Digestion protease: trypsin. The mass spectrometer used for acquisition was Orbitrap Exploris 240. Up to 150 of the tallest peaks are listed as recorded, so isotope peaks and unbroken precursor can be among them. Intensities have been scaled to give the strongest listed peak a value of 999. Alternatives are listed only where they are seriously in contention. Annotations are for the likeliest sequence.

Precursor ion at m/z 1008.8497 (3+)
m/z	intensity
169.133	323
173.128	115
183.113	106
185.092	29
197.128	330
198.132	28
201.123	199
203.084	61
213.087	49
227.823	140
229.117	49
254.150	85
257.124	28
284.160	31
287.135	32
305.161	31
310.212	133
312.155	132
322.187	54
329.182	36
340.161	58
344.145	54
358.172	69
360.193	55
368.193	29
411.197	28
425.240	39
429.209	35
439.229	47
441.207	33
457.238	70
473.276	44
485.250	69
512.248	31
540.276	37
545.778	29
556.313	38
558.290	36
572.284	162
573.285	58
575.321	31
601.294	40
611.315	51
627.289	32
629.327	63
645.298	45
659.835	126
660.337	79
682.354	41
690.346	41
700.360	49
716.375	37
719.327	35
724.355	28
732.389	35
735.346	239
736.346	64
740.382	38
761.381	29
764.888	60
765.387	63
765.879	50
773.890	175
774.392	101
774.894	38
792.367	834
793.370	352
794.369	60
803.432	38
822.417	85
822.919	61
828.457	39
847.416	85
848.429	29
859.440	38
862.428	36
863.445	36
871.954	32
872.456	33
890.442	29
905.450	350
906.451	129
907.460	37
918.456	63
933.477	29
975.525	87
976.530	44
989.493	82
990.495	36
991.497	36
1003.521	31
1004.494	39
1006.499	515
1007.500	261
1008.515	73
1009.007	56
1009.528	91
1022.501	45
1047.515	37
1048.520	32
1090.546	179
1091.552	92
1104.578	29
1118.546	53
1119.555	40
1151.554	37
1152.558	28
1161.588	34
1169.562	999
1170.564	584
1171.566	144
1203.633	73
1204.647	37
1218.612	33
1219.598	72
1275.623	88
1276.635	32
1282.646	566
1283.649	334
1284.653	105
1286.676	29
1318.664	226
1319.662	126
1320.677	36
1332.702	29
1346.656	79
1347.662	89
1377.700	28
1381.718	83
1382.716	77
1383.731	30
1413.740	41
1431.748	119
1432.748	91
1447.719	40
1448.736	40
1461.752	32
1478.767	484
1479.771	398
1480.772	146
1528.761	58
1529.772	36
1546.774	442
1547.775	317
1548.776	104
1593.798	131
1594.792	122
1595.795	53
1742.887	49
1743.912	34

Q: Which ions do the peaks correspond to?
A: 322.19: y2, 485.25: y3, 572.28: y4, 735.35: y5, 792.37: y6, 905.45: y7, 1006.50: y8, 1169.56: y9, 1282.65: y10, 1381.72: y11, 1478.77: y12, 1593.80: y13, 201.12: b2, 329.18: b4, 457.24: b6, 558.29: b7, 629.33: b8, 700.36: b9, 828.46: b10, 975.53: b11, 1090.55: b12, 545.78: b12²⁺, 1203.63: b13, 1318.66: b14, 659.84: b14²⁺, 1431.75: b15, 716.38: b15²⁺, 1546.77: b16, 773.89: b16²⁺, 822.42: b17²⁺, 1742.89: b18, 871.95: b18²⁺, 305.16: y2-NH3, 1151.55: y9-H2O, 1461.75: y12-NH3, 183.11: b2-H2O, 254.15: b3-H2O, 368.19: b5-H2O, 439.23: b6-H2O, 540.28: b7-H2O, 611.32: b8-H2O, 682.35: b9-H2O, 1413.74: b15-H2O, 1528.76: b16-H2O, 764.89: b16-H2O²⁺, 863.45: b18-NH3²⁺, 1218.61: b24-NH3²⁺, 173.13: a2, 169.13: internal PV-CO, 185.09: internal DP-CO, 197.13: internal PV, 213.09: internal DP, 229.12: internal DL, 257.12: internal AGGA, 287.14: internal TAGG, 310.21: internal PVI, 312.16: internal DPV, 344.15: internal DLD, 425.24: internal IDPV, 473.28: internal PVIY, 198.13: internal PV isotope, 573.29: y4 isotope, 660.34: b14²⁺ isotope, 736.35: y5 isotope, 765.39: b16-H2O²⁺ isotope, 774.39: b16²⁺ isotope, 774.89: b16²⁺ 2nd isotope, 793.37: y6 isotope, 794.37: y6 2nd isotope, 822.92: b17²⁺ isotope, 872.46: b18²⁺ isotope, 906.45: y7 isotope, 907.46: y7 2nd isotope, 976.53: b11 isotope, 1007.50: y8 isotope, 1091.55: b12 isotope, 1152.56: y9-H2O isotope, 1170.56: y9 isotope, 1171.57: y9 2nd isotope, 1283.65: y10 isotope, 1284.65: y10 2nd isotope, 1319.66: b14 isotope, 1382.72: y11 isotope, 1383.73: y11 2nd isotope, 1432.75: b15 isotope, 1479.77: y12 isotope, 1480.77: y12 2nd isotope, 1529.77: b16-H2O isotope, 1547.78: b16 isotope, 1548.78: b16 2nd isotope, 1594.79: y13 isotope, 1595.80: y13 2nd isotope

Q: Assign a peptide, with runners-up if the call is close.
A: VTAGGATAAKFDLDIDPVIYTLGYSYRF (confidence 99%)

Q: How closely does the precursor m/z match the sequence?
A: Error -0.3 ppm vs. calculated m/z 1008.8500.

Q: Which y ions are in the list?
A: y2, y3, y4, y5, y6, y7, y8, y9, y10, y11, y12 and y13.